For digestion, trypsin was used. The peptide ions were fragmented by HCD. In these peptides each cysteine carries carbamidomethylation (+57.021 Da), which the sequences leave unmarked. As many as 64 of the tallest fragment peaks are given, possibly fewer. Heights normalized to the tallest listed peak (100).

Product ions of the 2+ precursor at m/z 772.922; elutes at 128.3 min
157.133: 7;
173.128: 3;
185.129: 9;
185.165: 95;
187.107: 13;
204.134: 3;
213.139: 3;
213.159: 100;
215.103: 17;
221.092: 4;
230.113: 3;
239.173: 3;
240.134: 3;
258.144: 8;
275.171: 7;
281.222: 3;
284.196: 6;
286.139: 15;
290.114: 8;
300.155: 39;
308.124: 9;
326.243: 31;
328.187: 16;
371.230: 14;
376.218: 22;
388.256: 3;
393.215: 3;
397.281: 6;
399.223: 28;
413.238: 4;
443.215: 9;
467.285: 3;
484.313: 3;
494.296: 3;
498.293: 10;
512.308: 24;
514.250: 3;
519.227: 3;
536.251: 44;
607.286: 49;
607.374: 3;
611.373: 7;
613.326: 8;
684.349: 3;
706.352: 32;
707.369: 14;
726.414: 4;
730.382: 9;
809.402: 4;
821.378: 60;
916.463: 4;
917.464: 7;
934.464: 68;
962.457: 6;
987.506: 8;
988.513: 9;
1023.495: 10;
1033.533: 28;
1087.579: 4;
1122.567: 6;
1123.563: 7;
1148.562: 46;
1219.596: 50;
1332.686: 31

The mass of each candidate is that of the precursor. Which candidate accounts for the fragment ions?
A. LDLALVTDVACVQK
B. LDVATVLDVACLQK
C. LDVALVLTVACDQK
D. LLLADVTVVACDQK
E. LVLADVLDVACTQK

LVLADVLDVACTQK (E).

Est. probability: 99%
Peak labels: b2 213.16; a2 185.17; y8 934.46; y7 821.38; y11 1219.60; y5 607.29; y10 1148.56; y4 536.25; int. LAD 300.16; y6 706.35; b3 326.24; y12 1332.69; y9 1033.53; int. VLAD 399.22; b5 512.31; y3 376.22; int. DV 215.10; int. DVL 328.19; int. ADV 286.14; y13-H2O^2 707.37; int. DV-CO 187.11; int. DVLD 443.22; int. LA 185.13; y2-NH3 258.14; int. LA-CO 157.13; b6 611.37; y2 275.17; int. VLA 284.20; b4 397.28; y8-H2O 916.46; b5-H2O 494.30; y4-NH3 519.23; a5 484.31; int. TQ 230.11
Likely co-fragmented peptide: YGSLVDVYEEAIGK [z=2] - y2 204.13; b2 221.09; b3 308.12; y4 388.26; y7 809.40; y9 1023.50; y10 1122.57